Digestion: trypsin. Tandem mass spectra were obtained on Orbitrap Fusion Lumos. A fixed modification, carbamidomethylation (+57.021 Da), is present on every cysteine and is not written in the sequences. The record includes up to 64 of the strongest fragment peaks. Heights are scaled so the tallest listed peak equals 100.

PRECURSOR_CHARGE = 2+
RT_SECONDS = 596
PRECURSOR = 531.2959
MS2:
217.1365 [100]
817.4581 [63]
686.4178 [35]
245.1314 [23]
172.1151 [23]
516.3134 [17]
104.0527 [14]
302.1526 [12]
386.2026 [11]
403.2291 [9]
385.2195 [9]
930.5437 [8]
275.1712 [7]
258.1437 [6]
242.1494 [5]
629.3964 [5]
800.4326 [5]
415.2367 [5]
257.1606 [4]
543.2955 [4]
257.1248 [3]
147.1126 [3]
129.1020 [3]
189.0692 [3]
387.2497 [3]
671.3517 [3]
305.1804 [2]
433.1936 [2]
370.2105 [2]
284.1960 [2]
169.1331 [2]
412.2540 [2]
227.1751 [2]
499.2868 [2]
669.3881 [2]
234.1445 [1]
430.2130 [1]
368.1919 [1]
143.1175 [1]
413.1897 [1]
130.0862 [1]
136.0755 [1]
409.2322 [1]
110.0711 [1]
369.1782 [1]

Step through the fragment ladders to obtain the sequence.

Since the precursor at m/z 531.2959 has charge 2+, its neutral mass is 1060.577 Da.

y ions read from the C-terminal end; the starting point is water plus a proton (19.018):
y1 147.1126: +128.0948 = K
y2 275.1712: +128.0586 = Q
y3 403.2291: +128.0579 = Q
y4 516.3134: +113.0843 = L/I
y5 629.3964: +113.0830 = L/I
y6 686.4178: +57.0214 = G
y7 817.4581: +131.0403 = M
y8 930.5437: +113.0856 = L/I
Taking the last y ion from MH+ leaves 131.04 = M

Start at 1.007 (a proton) and follow the b series from the N-terminus:
b2 245.1314: +244.1241 = a gap (could be F + P, or L/I + M, in either order)
b4 433.1936: +188.0622 = a gap (could be G + M, or S + T, in either order)

Matched to MIMGIIQQK, 1060.577 Da calc. The mass differences alone cannot distinguish L from I.

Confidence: 99%
Fragment annotation:
y1	147.1126
y2	275.1712
y3	403.2291
y4	516.3134
y5	629.3964
y6	686.4178
y7	817.4581
y7(2+)	409.2322
y8	930.5437
b2	245.1314
b4	433.1936
y1-H2O	129.1020
y1-NH3	130.0862
y2-H2O	257.1606
y2-NH3	258.1437
y3-H2O	385.2195
y3-NH3	386.2026
y4-NH3	499.2868
y6-NH3	669.3881
y7-NH3	800.4326
a2	217.1365
internal MG	189.0692
internal II	227.1751
internal IQ	242.1494
internal QQ	257.1248
internal GII	284.1960
internal IMG	302.1526
internal IQQ	370.2105
internal GIIQ	412.2540
internal IMGI	415.2367
imm(M)	104.0527